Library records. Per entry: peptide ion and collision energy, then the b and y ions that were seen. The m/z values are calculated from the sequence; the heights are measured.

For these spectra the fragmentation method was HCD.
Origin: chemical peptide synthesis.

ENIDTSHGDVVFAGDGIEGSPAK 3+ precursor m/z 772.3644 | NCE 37
147.1128 <182> [y1] | 218.1499 <143> [y2] | 244.0928 <258> [b2] | 315.2027 <999> [y3] | 357.1768 <40> [b3]
402.2347 <189> [y4] | 459.2562 <362> [y5] | 588.2988 <393> [y6] | 701.3828 <89> [y7] | 758.4043 <372> [y8]
779.3444 <68> [b15^2+] | 797.3424 <70> [b7] | 873.4312 <143> [y9] | 930.4527 <550> [y10] | 969.3908 <405> [b9]
1001.4898 <309> [y11] | 1068.4592 <431> [b10] | 1148.5582 <222> [y12] | 1167.5277 <290> [b11] | 1247.6266 <35> [y13]

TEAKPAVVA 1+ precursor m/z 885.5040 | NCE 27
231.0975 <145> [b2] | 302.1347 <311> [b3] | 456.2816 <999> [y5] | 527.2824 <132> [b5] | 598.3195 <234> [b6]
655.4138 <208> [y7] | 697.3879 <741> [b7] | 796.4564 <771> [b8]

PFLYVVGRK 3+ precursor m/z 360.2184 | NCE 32
147.1128 <70> [y1] | 180.6213 <12> [y3^2+] | 230.1555 <64> [y4^2+] | 245.1284 <999> [b2] | 279.6897 <9> [y5^2+]
303.2139 <23> [y2] | 358.2125 <726> [b3] | 360.2354 <778> [y3] | 417.7634 <8> [y7^2+] | 459.3038 <805> [y4]
521.2758 <138> [b4] | 558.3722 <252> [y5] | 620.3442 <11> [b5] | 721.4355 <235> [y6] | 834.5196 <25> [y7]

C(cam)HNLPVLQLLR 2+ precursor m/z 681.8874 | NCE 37
175.1190 <535> [y1] | 298.0968 <658> [b2] | 412.1398 <449> [b3] | 642.4297 <42> [y5] | 838.5509 <999> [y7]
951.6349 <234> [y8] | 1065.6779 <443> [y9]

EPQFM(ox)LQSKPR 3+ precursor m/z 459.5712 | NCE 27
175.1190 <50> [y1] | 244.1530 <41> [y4^2+] | 272.1717 <294> [y2] | 308.1823 <51> [y5^2+] | 364.7243 <331> [y6^2+]
400.2667 <59> [y3] | 438.2420 <615> [y7^2+] | 487.2987 <298> [y4] | 511.7762 <999> [y8^2+] | 575.8055 <316> [y9^2+]
615.3573 <176> [y5] | 624.3319 <35> [y10^2+] | 728.4413 <163> [y6] | 875.4767 <31> [y7]

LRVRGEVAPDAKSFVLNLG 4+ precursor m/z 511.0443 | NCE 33
189.1234 <367> [y2] | 356.2166 <89> [b6^2+] | 441.2694 <101> [b8^2+] | 460.5966 <99> [b13^3+] | 509.6194 <229> [b14^3+]
542.6423 <176> [b15^3+] | 547.3093 <999> [b10^2+] | 580.3369 <115> [b16^3+] | 582.8278 <526> [b11^2+] | 618.3513 <309> [b17^3+]
646.8753 <610> [b12^2+] | 690.3913 <52> [b13^2+] | 813.4597 <74> [b15^2+]

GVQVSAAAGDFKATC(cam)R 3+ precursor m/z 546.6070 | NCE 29
157.0972 <167> [b2] | 175.1190 <118> [y1] | 285.1557 <315> [b3] | 384.2242 <33> [b4] | 391.7025 <108> [y6^2+]
436.1973 <49> [y3] | 477.7267 <74> [y8^2+] | 507.2344 <113> [y4] | 513.2453 <222> [y9^2+] | 548.7639 <416> [y10^2+]
584.2824 <268> [y11^2+] | 627.7984 <999> [y12^2+] | 635.3293 <86> [y5] | 677.3326 <544> [y13^2+] | 741.3619 <189> [y14^2+]
782.3978 <98> [y6] | 897.4247 <41> [y7] | 954.4462 <128> [y8] | 1025.4833 <75> [y9] | 1096.5204 <58> [y10]
1254.5896 <31> [y12]

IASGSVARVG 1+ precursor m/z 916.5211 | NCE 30
416.2140 <210> [b5] | 515.2824 <266> [b6] | 742.4206 <999> [b8] | 841.4890 <434> [b9]

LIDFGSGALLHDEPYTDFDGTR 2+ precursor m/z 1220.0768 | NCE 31
175.1190 <131> [y1] | 227.1754 <72> [b2] | 333.1881 <999> [y3] | 342.2024 <194> [b3] | 448.2150 <37> [y4]
546.2922 <28> [b5] | 595.2834 <506> [y5] | 690.3457 <44> [b7] | 710.3104 <71> [y6] | 726.8049 <119> [y12^2+]
761.3828 <265> [b8] | 811.3581 <89> [y7] | 839.8890 <35> [y14^2+] | 874.4669 <168> [b9] | 903.9183 <44> [y16^2+]
947.4343 <102> [y17^2+] | 974.4214 <62> [y8] | 975.9451 <58> [y18^2+] | 987.5510 <62> [b10] | 1049.4792 <258> [y19^2+]
1071.4741 <618> [y9] | 1106.9927 <167> [y20^2+] | 1124.6099 <135> [b11] | 1200.5167 <383> [y10] | 1239.6368 <135> [b12]
1315.5437 <367> [y11] | 1368.6794 <185> [b13] | 1452.6027 <496> [y12] | 1565.6866 <251> [y13] | 1628.7955 <44> [b15]
1678.7708 <105> [y14] | 1844.8701 <70> [b17] | 1950.8828 <40> [y18]

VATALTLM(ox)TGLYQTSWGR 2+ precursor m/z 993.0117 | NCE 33
171.1128 <253> [b2] | 175.1190 <189> [y1] | 232.1404 <391> [y2] | 272.1605 <437> [b3] | 343.1976 <347> [b4]
418.2197 <385> [y3] | 456.2816 <216> [b5] | 505.2518 <420> [y4] | 557.3293 <241> [b6] | 606.2994 <499> [y5]
670.4134 <64> [b7] | 734.3580 <425> [y6] | 817.4488 <159> [b8] | 897.4213 <716> [y7] | 975.5179 <52> [b10]
1010.5054 <210> [y8] | 1067.5269 <953> [y9] | 1168.5746 <999> [y10] | 1315.6100 <447> [y11] | 1428.6940 <234> [y12]
1529.7417 <248> [y13] | 1642.8258 <45> [y14]

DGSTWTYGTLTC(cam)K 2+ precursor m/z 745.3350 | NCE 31
147.1128 <440> [y1] | 173.0557 <208> [b2] | 260.0877 <160> [b3] | 307.1435 <460> [y2] | 361.1354 <96> [b4]
408.1911 <524> [y3] | 521.2752 <176> [y4] | 622.3229 <154> [y5] | 679.3444 <578> [y6] | 842.4077 <682> [y7]
943.4553 <999> [y8] | 1129.5347 <401> [y9] | 1230.5823 <80> [y10]